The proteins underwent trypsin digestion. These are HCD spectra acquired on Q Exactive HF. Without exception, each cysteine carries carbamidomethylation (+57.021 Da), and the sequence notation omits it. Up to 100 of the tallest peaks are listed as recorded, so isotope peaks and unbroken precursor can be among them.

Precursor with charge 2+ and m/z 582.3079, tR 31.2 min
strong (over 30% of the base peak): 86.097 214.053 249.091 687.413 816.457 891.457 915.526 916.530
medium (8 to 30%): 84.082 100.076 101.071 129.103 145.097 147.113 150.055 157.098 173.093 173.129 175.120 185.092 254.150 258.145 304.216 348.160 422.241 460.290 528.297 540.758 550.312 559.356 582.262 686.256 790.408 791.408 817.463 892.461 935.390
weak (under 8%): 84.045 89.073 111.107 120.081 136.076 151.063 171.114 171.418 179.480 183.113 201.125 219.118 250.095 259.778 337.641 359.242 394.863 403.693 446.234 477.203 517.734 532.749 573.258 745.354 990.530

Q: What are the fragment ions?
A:
m/z 175.120: y1 +R
m/z 359.242: y3 +AL
m/z 460.290: y4 +T
m/z 559.356: y5 +V
m/z 687.413: y6 +Q
m/z 816.457: y7 +E
m/z 915.526: y8 +V
m/z 249.091: b2 +TM(+15.99)
m/z 348.160: b3 +V
m/z 477.203: b4 +E
m/z 185.092: b2-CH4SO
m/z 550.312: prec-CH4SO(2+)
m/z 145.097: internal TA-CO
m/z 173.093: internal TA
m/z 173.129: internal VT-CO
m/z 183.113: internal VT-H2O
m/z 201.125: internal VT
m/z 84.045: Imm-E-H2O
m/z 86.097: Imm-L/I
m/z 101.071: Imm-Q
m/z 250.095: b2 isotope
m/z 817.463: y7 isotope
m/z 916.530: y8 isotope

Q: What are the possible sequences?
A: TM(+15.99)VEQVTALR
Conf.: 99%